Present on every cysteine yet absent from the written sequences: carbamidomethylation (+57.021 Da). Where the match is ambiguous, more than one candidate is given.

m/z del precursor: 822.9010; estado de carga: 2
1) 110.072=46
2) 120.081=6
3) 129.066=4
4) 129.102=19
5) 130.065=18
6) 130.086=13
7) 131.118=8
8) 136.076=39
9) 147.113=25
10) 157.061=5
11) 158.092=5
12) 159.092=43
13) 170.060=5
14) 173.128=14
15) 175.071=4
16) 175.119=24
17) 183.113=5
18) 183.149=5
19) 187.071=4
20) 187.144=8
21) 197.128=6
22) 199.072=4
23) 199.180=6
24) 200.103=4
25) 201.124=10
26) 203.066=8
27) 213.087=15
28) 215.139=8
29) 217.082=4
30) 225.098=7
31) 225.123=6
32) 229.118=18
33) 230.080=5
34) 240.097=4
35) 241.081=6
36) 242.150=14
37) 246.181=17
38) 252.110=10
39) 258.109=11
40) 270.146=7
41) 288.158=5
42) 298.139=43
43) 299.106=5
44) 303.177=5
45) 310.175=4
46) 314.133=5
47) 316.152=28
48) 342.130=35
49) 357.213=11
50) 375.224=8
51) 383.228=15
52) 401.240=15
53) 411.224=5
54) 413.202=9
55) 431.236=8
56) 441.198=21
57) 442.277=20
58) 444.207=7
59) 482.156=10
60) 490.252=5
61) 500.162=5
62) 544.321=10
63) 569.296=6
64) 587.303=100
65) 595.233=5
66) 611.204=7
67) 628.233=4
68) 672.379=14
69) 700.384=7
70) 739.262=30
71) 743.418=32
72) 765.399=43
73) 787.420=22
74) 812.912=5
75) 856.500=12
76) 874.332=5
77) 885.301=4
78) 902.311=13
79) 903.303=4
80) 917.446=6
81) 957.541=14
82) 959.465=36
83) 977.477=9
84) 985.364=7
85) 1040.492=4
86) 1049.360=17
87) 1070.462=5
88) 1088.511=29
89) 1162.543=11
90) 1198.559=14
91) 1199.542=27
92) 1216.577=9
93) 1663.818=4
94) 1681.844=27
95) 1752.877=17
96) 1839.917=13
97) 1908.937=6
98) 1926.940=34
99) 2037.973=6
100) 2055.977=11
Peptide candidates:
#1 IN(deam)SIQEGDSLPDEVK, secure
Chemical formula: C69H113N17O29
Theoretical neutral mass: 1643.7890 Da
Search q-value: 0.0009
Stretches of unproven order: I1-N2, G7-D8
Peak labels: 147.113 (y(1)), 246.181 (y(2)), 375.224 (y(3)), 490.252 (y(4)), 587.303 (y(5)), 700.384 (y(6)), 787.420 (y(7)), 959.465 (y(9)), 1088.511 (y(10)), 1216.577 (y(11)), 229.118 (b(2)), 316.152 (b(3)), 129.102 (y(1)-H2O), 130.086 (y(1)-NH3), 357.213 (y(3)-H2O), 569.296 (y(5)-H2O), 1198.559 (y(11)-H2O), 1199.542 (y(11)-NH3), 298.139 (b(3)-H2O), 411.224 (b(4)-H2O), 1040.492 (b(10)-H2O), 201.124 (a(2)), 288.158 (a(3)), 342.130 (internal PDE), 413.202 (internal DSLP), 441.198 (internal PDEV), 444.207 (internal N(deam)SIQ)

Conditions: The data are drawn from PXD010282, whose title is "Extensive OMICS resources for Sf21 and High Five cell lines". Species listed for the study: Spodoptera frugiperda and Trichoplusia ni. Experimental condition: strain: Sf21; material: cells; extract: tryptic peptides, high pH reversed-phase prefractionated; method: MaxQuant Andromeda peak list, HCD FTMS. Digestion: trypsin. Fragment m/z values are singly charged equivalents where a charge could be assigned, and as recorded otherwise.